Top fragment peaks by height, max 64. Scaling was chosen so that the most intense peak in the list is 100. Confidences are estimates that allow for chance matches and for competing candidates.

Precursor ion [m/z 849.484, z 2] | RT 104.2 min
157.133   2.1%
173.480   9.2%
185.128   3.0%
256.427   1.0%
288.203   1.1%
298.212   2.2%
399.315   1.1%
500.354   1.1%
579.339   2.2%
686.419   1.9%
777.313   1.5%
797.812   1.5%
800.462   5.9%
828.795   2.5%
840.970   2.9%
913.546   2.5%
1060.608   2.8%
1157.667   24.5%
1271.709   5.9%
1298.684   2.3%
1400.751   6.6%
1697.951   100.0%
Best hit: AIIENPFLNGEVIRL - 0.99
Molecular formula: C78H128N20O22 | Calculated mass: 1696.9512 Da | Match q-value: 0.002 | Protein: 3-hydroxyacyl-CoA dehydrogenase type-2 (HSD17B10, Q99714) | Species: Homo sapiens | Order not fixed by the main ion series: A1-I2, G10-E11, V12-I13, R14-L15
Interpreted peaks:
m/z 1697.951: p
m/z 1157.667: y(10)
m/z 1400.751: y(12)
m/z 1271.709: y(11)
m/z 800.462: y(7)
m/z 185.128: b(2)
m/z 840.970: p-NH3++
m/z 1060.608: y(9)
m/z 913.546: y(8)
m/z 579.339: y(10)++
m/z 298.212: b(3)
m/z 157.133: a(2)
m/z 686.419: y(6)
m/z 288.203: y(2)
m/z 500.354: y(4)

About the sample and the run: Sample source (organism): Homo sapiens. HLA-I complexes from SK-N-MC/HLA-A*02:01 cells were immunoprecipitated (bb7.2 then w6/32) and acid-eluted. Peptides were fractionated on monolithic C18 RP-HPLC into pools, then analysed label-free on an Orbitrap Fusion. Experimental condition: run type: fraction series; strain: SK-N-MC expressing HLA-A*02:01; material: cells; health: Ewing sarcoma; treatment: untreated; extract: HLA class I peptides (bb7.2 immunoprecipitation); fraction: 10. Protease treatment was omitted before the peptides were measured. The spectra were recorded on Orbitrap Fusion.